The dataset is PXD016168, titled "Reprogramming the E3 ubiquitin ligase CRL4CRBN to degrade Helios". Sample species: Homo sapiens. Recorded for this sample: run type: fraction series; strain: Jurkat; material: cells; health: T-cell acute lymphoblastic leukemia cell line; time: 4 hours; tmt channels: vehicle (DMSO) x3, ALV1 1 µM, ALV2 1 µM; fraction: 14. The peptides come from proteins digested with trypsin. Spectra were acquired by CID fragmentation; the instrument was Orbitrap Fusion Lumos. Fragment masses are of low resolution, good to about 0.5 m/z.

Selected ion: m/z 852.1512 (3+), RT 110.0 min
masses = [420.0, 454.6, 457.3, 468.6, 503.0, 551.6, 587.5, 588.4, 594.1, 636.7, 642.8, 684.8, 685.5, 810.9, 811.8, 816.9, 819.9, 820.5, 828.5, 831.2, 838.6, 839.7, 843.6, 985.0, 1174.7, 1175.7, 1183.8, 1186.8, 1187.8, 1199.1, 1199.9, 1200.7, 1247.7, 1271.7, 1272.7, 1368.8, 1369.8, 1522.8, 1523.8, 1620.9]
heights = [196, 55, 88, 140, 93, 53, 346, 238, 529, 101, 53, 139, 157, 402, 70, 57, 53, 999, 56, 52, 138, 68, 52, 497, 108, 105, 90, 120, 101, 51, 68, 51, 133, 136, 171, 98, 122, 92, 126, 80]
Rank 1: [+229.1629]-K[+229.1629]PPGPPPGPPPPQVVQMYGR
Confidence: 0.90
Could also be: none found
PTMs: a TMT 6/10/11-plex tag on the N-terminus and a TMT 6/10/11-plex tag on K1 | Elemental formula: C113[13C]8H190N28[15N]2O28S | Precursor error: +0.9 ppm | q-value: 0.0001 | Species: Homo sapiens | Neutral mass: 2553.432 Da | Order not fixed by the main ion series: P2-G4, P7-G8, P11-R20
Identified fragments:
| m/z | ion |
|---|---|
| 1174.7 | y10 |
| 1271.7 | y11 |
| 636.7 | y11^2 |
| 1368.8 | y12 |
| 684.8 | y12^2 |
| 1522.8 | y14 |
| 810.9 | y15^2 |
| 587.5 | b1 |
| 838.6 | b4 |
| 420.0 | b4^2 |
| 468.6 | b5^2 |
| 1186.8 | b8 |
| 594.1 | b8^2 |
| 642.8 | b9^2 |
| 820.5 | b4-H2O |
| 839.7 | b4+i |
| 1187.8 | b8+i |